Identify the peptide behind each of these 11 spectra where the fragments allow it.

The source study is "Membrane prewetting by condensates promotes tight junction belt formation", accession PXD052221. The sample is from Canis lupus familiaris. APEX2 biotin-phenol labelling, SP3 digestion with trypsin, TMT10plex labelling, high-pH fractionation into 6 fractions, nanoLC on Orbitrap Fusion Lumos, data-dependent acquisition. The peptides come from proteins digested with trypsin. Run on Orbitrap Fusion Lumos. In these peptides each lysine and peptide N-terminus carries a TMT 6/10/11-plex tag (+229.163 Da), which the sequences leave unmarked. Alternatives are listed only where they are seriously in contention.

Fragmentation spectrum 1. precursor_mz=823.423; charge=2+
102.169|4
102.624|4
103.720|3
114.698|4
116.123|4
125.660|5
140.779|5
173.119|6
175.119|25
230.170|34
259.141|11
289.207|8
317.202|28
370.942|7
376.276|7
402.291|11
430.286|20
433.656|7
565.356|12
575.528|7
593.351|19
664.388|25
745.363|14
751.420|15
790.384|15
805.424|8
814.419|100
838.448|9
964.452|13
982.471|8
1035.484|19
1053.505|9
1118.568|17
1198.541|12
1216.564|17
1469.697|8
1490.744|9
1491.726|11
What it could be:
- SLYASSP(ox)GGAYATR	70%
What each peak is: 175.119: y1+, 982.471: y10+, 1053.505: y11+, 1216.564: y12+, 317.202: b1+, 430.286: b2+, 593.351: b3+, 664.388: b4+, 751.420: b5+, 838.448: b6+, 259.141: y2-NH3+, 790.384: y8-H2O+, 964.452: y10-H2O+, 1035.484: y11-H2O+, 1198.541: y12-H2O+, 1118.568: b10-H2O+, 289.207: a1+, 402.291: a2+, 565.356: a3+, 814.419: p-H2O++, 230.170: tag ion

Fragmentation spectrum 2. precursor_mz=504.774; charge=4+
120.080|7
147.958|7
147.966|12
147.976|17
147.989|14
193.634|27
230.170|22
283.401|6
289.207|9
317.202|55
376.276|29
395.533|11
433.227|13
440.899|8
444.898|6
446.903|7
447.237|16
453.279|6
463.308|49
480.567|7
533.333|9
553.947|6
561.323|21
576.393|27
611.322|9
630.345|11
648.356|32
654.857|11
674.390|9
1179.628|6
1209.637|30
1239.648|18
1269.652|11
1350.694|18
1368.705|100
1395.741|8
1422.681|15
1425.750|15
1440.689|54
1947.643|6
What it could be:
- SPFSVGVSPSLDLSK with a calcium ion in place of two protons (+37.947 Da) (unlocalised)	90%
What each peak is: 376.276: y1+, 463.308: y2+, 576.393: y3+, 1269.652: y10+, 317.202: b1+, 561.323: b3+, 648.356: b4+, 1440.689: b12+, 630.345: b4-H2O+, 1422.681: b12-H2O+, 289.207: a1+, 533.333: a3+, 120.080: immonium F, 230.170: tag ion

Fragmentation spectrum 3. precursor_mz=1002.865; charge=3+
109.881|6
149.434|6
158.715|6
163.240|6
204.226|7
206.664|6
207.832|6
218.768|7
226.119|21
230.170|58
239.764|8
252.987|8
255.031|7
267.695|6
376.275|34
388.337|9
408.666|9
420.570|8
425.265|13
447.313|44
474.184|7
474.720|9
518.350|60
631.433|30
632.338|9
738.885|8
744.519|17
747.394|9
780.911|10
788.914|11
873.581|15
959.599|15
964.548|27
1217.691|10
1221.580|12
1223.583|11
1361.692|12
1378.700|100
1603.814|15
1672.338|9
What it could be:
- FKDDANNDPQWSEEQLIAAK	99%
What each peak is: 376.275: y1+, 447.313: y2+, 518.350: y3+, 631.433: y4+, 744.519: y5+, 1217.691: y9+, 425.265: b3++, 964.548: b4+, 632.338: b7++, 1378.700: b8+, 1603.814: b10+, 226.119: internal-PQ, 474.184: internal-SEEQ, 230.170: tag ion

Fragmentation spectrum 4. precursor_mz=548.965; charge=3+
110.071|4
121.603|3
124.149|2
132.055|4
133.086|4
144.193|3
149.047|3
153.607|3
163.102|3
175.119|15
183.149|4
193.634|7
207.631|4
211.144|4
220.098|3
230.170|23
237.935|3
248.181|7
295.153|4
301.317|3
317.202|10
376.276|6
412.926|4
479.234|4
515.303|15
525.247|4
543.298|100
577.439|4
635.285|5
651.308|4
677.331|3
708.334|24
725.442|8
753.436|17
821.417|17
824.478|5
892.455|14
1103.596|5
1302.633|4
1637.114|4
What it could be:
- SPEPLALGH(ox)WHR	35%
- SPEPLALGHW(ox)HR	35%
What each peak is for the first candidate: 175.119: y1+, 651.308: y4+, 708.334: y5+, 821.417: y6+, 892.455: y7+, 317.202: b1+, 543.298: b3+, 753.436: b5+, 824.478: b6+, 295.153: y2-NH3+, 515.303: a3+, 725.442: a5+, 183.149: internal-PL-CO, 211.144: internal-PL, 110.071: immonium H, 230.170: tag ion

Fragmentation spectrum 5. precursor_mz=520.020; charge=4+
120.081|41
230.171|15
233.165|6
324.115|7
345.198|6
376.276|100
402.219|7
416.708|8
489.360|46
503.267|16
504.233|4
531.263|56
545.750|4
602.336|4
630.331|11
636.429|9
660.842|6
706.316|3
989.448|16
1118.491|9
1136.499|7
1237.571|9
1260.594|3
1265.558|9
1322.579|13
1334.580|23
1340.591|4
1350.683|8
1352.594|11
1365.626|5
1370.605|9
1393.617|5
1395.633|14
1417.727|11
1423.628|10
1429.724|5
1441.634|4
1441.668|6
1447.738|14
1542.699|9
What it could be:
- DGEVPLEEFSAFIK with a calcium ion in place of two protons (+37.947 Da); the site is not settled	90%
What each peak is: 376.276: y1+, 489.360: y2+, 636.429: y3+, 1350.683: y9+, 1447.738: y10+, 345.198: b1+, 402.219: b2+, 531.263: b3+, 630.331: b4+, 1136.499: b8+, 1370.605: b10+, 1441.634: b11+, 1429.724: y10-H2O+, 989.448: b7-H2O+, 1118.491: b8-H2O+, 1265.558: b9-H2O+, 1352.594: b10-H2O+, 1423.628: b11-H2O+, 503.267: a3+, 602.336: a4+, 120.081: immonium F, 230.171: tag ion

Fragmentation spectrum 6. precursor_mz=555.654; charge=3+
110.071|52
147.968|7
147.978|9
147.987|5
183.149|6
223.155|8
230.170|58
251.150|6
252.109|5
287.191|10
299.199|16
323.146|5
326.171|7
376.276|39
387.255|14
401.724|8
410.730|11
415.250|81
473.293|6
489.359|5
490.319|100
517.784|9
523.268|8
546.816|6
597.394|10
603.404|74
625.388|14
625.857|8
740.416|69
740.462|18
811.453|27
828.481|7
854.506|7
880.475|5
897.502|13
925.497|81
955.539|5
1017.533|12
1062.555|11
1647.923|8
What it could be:
- GQPIDANHLNK	99%
What each peak is: 376.276: y1+, 490.319: y2+, 603.404: y3+, 740.462: y4+, 854.506: y5+, 625.857: y9++, 287.191: b1+, 415.250: b2+, 625.388: b4+, 740.416: b5+, 811.453: b6+, 925.497: b7+, 1062.555: b8+, 473.293: y2-NH3+, 523.268: b8-NH3++, 387.255: a2+, 597.394: a4+, 897.502: a7+, 223.155: internal-HL-CO, 251.150: internal-HL, 252.109: internal-NH, 323.146: internal-ANH, 326.171: internal-PID, 110.071: immonium H, 230.170: tag ion

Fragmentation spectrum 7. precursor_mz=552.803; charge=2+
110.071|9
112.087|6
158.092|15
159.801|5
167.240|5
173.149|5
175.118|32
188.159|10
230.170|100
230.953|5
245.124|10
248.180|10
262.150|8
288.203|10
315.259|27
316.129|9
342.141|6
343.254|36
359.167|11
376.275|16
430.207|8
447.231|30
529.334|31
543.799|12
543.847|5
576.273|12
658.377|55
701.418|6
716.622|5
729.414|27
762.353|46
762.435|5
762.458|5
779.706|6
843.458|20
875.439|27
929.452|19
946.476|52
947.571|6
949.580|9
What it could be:
- LWEANSR	99%
What each peak is: 175.118: y1+, 262.150: y2+, 447.231: y4+, 576.273: y5+, 762.353: y6+, 343.254: b1+, 529.334: b2+, 658.377: b3+, 729.414: b4+, 843.458: b5+, 158.092: y1-NH3+, 245.124: y2-NH3+, 359.167: y3-NH3+, 430.207: y4-NH3+, 315.259: a1+, 701.418: a4+, 543.799: p-H2O++, 316.129: internal-WE, 112.087: immonium R-NH3, 230.170: tag ion

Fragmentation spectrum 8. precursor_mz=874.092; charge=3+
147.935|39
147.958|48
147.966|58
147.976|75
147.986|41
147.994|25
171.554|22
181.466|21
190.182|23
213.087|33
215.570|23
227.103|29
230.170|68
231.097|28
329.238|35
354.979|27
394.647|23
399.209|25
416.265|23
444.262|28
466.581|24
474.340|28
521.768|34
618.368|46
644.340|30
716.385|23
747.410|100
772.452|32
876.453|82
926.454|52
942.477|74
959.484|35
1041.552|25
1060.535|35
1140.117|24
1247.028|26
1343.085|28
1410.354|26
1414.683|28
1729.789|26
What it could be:
- VSTTEETTEAEGDVPELYHQR	90%
What each peak is: 716.385: y5+, 942.477: y7+, 1041.552: y8+, 329.238: b1+, 618.368: b4+, 747.410: b5+, 876.453: b6+, 959.484: b7-H2O+, 1060.535: b8-H2O+, 230.170: tag ion

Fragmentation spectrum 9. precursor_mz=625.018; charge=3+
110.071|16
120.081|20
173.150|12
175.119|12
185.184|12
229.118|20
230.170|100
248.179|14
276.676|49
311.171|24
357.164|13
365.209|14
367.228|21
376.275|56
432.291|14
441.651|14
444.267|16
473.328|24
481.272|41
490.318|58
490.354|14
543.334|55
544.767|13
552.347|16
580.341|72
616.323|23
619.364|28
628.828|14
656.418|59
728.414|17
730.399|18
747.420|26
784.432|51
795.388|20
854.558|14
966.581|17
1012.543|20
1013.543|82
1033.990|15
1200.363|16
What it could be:
- HNVFGLDLQENK with an M+1 precursor	99%
What each peak is: 376.275: y1+, 490.318: y2+, 619.364: y3+, 747.420: y4+, 367.228: b1+, 481.272: b2+, 580.341: b3+, 784.432: b5+, 1012.543: b7+, 730.399: y4-NH3+, 365.209: y4-H2O++, 552.347: a3+, 229.118: internal-LD, 110.071: immonium H, 120.081: immonium F, 230.170: tag ion, 1013.543: b7+ isotope

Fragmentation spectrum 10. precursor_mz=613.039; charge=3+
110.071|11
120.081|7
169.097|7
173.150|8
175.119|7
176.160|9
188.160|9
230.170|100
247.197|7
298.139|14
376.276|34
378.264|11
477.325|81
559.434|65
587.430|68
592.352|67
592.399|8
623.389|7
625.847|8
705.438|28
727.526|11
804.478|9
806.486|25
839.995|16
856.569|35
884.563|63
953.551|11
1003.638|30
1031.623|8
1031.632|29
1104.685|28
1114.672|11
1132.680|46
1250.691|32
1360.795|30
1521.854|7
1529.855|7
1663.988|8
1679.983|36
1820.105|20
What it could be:
- KPAEFTIDTK	99%
What each peak is: 376.276: y1+, 477.325: y2+, 592.352: y3+, 705.438: y4+, 806.486: y5+, 953.551: y6+, 1250.691: y9+, 625.847: y9++, 587.430: b1+, 378.264: b3++, 884.563: b4+, 1031.632: b5+, 1132.680: b6+, 623.389: b7++, 1360.795: b8+, 1114.672: b6-H2O+, 559.434: a1+, 727.526: a3+, 856.569: a4+, 1003.638: a5+, 1104.685: a6+, 169.097: internal-PA, 298.139: internal-PAE, 120.081: immonium F, 230.170: tag ion

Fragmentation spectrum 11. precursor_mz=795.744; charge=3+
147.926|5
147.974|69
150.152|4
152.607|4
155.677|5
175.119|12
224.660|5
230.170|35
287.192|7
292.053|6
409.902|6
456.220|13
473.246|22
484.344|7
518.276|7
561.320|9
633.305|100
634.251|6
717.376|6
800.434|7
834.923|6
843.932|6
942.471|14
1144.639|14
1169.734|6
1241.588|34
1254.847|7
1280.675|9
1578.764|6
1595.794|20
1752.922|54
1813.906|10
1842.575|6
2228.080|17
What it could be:
- GSSGDPGKP(ox)GEAGNAGVP(ox)GQR	40%
What each peak is: 175.119: y1+, 473.246: y4+, 942.471: y10+, 1241.588: y13+, 1752.922: y16+, 287.192: b1+, 518.276: b4+, 633.305: b5+, 1144.639: b8+, 1813.906: b16+, 456.220: y4-NH3+, 834.923: b14-NH3++, 230.170: tag ion